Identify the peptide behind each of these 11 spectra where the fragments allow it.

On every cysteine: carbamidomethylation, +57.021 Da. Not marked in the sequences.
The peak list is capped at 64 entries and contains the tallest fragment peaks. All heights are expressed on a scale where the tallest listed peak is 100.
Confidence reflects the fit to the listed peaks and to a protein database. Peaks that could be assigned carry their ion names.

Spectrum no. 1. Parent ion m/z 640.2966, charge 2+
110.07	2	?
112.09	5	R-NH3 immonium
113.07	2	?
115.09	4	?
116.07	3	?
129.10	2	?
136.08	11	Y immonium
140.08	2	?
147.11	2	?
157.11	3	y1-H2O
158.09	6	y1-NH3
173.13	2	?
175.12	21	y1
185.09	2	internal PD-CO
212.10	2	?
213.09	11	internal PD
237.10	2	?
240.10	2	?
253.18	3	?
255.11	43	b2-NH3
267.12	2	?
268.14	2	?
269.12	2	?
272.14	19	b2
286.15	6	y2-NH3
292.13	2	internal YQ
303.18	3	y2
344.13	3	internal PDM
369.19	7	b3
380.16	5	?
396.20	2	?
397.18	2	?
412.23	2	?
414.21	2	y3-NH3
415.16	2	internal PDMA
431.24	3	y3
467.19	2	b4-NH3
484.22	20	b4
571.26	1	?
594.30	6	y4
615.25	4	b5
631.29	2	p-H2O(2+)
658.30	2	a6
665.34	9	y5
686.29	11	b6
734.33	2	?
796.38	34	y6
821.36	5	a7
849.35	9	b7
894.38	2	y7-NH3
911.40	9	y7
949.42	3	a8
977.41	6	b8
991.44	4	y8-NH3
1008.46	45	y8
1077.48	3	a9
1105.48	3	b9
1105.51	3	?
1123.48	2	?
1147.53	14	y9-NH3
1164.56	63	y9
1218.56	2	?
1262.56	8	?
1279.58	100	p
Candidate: DRPDMAYQQR
Reliability: 0.99

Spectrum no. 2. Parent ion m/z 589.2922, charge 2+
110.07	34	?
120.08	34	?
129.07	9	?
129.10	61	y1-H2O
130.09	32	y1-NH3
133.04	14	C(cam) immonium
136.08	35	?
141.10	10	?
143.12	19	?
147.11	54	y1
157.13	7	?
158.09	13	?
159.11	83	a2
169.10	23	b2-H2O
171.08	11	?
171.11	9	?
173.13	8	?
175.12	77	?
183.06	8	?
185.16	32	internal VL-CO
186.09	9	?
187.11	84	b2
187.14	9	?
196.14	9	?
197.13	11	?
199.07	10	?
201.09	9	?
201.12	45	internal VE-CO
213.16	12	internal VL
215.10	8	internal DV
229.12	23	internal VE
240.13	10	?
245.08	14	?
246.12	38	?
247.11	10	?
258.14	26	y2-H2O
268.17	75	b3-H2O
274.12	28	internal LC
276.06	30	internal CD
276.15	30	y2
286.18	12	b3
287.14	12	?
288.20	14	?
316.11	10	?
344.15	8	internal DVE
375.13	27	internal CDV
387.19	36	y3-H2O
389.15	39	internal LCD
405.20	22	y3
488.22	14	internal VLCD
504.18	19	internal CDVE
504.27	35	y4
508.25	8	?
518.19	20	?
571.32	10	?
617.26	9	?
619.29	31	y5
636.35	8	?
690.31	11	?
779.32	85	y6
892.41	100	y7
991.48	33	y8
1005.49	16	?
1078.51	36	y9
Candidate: VSVLCDVEEK
Reliability: 0.99

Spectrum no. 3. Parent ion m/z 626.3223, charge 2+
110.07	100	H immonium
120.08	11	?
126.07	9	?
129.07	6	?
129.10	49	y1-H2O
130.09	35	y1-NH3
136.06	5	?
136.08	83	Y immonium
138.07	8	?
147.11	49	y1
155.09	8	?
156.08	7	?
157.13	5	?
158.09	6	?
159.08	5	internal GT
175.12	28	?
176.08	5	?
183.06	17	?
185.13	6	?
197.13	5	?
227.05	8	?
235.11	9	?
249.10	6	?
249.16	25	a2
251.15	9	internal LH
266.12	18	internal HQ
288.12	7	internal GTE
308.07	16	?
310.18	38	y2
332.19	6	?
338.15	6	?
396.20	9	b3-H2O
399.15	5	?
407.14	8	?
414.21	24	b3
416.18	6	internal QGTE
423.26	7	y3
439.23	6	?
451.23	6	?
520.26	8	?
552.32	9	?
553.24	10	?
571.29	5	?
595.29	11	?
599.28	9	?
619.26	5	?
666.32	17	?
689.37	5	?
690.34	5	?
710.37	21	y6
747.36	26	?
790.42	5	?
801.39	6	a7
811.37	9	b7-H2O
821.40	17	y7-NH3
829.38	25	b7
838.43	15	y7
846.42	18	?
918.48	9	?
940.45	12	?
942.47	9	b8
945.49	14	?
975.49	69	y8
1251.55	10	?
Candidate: YLHQGTEIYK
Reliability: 0.99

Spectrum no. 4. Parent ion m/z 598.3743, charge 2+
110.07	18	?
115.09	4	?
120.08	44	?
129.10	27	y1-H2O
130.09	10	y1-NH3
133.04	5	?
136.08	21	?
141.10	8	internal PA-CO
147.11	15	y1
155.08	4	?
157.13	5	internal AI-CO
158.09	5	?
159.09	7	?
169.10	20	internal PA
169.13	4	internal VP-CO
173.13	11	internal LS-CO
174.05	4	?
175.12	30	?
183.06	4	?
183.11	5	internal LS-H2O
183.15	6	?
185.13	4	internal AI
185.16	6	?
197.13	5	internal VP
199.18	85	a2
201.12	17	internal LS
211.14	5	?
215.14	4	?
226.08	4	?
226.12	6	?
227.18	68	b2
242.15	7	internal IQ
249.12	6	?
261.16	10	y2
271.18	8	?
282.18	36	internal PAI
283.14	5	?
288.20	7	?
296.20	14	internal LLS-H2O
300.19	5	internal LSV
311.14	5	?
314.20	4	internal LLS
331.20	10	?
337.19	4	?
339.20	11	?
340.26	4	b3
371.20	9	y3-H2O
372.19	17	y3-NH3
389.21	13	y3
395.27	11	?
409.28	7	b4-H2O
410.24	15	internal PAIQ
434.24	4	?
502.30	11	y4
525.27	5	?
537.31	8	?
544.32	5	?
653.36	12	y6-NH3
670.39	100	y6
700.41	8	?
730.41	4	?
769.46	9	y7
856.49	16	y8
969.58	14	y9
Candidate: ILLSVPAIQNK
Reliability: 0.65
Other contenders: ILLSVPALQNK [0.35]
Leucine and isoleucine cannot be told apart here.

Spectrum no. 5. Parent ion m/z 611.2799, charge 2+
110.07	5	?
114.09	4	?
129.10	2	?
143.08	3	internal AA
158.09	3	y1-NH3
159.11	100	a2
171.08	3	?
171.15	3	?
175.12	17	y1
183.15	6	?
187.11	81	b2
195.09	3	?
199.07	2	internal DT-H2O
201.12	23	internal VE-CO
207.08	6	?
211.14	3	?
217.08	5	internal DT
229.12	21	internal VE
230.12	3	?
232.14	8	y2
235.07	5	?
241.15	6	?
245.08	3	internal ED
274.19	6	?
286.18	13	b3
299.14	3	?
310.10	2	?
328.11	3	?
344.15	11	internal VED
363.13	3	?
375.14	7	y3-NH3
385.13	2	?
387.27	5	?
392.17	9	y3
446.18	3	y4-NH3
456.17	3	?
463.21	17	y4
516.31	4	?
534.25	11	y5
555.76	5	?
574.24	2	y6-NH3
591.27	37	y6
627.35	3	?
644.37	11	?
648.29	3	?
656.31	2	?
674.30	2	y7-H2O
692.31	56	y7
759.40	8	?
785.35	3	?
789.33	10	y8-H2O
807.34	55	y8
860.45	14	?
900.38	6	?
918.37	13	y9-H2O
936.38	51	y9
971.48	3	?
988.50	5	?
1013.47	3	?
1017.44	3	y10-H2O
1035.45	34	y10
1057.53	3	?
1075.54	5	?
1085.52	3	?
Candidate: SVVEDTGAACGR
Reliability: 0.99

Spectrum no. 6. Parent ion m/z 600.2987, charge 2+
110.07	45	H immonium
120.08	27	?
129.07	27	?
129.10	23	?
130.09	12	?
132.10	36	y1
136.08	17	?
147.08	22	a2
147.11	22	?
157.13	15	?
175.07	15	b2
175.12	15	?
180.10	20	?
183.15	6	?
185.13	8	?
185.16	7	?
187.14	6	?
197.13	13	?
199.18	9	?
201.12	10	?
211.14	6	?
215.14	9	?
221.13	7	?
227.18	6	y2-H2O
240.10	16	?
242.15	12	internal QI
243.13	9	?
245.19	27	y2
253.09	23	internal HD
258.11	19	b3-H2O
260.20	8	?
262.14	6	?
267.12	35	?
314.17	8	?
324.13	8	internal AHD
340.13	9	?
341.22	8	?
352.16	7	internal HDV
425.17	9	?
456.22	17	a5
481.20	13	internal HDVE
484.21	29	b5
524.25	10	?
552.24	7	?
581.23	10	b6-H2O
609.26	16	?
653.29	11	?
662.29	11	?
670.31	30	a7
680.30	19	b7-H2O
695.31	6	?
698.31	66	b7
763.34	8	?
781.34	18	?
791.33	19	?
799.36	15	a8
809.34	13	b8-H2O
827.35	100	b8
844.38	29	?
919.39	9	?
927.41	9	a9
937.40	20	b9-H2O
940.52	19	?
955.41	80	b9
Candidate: SSTAHDVEQIL
Reliability: 0.99

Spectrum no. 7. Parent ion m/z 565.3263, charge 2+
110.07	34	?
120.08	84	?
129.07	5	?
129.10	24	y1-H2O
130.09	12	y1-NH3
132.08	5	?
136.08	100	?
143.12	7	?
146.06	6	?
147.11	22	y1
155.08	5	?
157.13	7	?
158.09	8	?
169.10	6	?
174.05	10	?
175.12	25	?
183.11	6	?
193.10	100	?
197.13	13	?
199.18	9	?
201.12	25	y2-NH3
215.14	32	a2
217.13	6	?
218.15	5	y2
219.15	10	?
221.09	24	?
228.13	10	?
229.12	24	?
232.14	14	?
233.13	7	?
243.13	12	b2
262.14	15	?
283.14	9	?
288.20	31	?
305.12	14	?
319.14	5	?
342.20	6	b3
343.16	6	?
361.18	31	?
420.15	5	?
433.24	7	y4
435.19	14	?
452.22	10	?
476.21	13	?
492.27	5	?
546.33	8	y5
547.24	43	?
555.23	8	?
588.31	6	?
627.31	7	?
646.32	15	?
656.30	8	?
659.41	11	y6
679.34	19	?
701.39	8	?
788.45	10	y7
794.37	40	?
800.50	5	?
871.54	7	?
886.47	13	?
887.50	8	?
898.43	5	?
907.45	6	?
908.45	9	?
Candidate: EIVELLNTAK
Reliability: 0.90

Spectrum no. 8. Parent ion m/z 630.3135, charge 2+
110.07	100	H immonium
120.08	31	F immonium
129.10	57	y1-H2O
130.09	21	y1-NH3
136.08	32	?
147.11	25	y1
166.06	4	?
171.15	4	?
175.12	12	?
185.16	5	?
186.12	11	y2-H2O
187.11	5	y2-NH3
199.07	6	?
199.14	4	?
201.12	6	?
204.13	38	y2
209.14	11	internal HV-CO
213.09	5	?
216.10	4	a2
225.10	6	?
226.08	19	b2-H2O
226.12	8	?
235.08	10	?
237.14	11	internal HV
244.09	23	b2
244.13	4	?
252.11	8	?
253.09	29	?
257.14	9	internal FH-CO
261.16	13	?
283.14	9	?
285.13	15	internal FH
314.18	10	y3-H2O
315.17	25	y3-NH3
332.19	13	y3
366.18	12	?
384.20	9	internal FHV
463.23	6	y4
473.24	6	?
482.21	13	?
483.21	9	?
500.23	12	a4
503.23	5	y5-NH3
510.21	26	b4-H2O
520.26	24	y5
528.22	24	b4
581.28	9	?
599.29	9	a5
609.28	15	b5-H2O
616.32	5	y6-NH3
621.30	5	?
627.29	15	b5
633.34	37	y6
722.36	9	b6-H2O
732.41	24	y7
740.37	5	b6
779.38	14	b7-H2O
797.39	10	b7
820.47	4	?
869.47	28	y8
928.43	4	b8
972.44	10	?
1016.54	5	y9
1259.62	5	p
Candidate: ENFHVLGMQGK
Reliability: 0.99

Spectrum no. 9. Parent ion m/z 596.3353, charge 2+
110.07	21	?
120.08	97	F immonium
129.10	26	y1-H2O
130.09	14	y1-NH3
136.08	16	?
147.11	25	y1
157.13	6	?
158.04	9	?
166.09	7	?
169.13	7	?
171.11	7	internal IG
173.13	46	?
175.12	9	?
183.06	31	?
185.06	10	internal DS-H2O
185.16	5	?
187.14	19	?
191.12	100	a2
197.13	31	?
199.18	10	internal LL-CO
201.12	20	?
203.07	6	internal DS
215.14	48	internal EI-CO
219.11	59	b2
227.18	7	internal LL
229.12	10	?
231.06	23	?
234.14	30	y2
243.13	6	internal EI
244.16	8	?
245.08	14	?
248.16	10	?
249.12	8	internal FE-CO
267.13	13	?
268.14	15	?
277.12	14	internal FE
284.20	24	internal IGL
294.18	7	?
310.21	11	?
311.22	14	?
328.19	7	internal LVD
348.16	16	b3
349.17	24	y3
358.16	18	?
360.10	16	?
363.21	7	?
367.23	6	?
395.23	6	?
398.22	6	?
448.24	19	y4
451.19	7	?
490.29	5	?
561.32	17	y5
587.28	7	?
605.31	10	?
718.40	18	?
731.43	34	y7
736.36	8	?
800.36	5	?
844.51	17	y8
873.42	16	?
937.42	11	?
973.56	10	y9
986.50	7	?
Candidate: AFEIGLLVDSK
Reliability: 0.99

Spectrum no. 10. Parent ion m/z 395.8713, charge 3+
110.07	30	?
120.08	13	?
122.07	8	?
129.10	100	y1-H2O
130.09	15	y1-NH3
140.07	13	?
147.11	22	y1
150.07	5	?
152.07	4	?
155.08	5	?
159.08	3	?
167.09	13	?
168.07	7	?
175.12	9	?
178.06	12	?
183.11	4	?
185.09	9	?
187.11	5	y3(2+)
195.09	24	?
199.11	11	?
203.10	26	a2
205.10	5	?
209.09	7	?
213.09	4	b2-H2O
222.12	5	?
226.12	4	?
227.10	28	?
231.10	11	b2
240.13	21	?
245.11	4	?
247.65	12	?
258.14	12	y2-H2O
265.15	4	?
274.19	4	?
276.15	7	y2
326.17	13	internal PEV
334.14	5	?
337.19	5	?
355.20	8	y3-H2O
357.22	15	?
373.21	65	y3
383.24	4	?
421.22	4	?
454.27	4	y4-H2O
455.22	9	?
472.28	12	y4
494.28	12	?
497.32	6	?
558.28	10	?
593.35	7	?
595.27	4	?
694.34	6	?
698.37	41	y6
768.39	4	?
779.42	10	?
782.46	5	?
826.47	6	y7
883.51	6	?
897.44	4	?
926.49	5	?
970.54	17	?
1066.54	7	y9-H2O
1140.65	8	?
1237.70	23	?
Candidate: TEEKPEVPEK
Reliability: 0.99

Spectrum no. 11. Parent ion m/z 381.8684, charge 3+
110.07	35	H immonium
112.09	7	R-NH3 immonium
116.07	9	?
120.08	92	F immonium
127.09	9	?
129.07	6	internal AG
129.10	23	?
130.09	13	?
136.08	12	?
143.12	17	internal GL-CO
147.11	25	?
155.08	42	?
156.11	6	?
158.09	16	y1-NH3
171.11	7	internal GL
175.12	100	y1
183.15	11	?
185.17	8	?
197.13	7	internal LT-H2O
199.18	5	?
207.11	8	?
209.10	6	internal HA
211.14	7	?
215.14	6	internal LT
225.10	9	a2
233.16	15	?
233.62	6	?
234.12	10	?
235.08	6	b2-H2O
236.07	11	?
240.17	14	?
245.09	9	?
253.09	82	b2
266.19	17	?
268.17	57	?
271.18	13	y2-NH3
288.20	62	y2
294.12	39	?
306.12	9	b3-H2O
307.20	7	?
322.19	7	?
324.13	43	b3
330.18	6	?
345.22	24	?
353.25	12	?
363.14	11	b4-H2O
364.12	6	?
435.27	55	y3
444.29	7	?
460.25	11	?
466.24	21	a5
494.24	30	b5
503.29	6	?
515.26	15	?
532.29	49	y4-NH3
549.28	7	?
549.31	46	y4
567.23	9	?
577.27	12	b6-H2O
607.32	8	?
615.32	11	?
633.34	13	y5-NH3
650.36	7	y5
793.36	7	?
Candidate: DHAGLTNFLR
Reliability: 0.99

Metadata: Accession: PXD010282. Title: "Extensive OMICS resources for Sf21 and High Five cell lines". Organisms in this study: Spodoptera frugiperda and Trichoplusia ni. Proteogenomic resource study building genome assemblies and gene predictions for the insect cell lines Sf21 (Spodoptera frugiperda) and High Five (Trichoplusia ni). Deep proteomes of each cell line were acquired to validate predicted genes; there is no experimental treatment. Digestion was done with trypsin. The peak lists were processed by MaxQuant, which moves fragments of known charge to their 1+ m/z.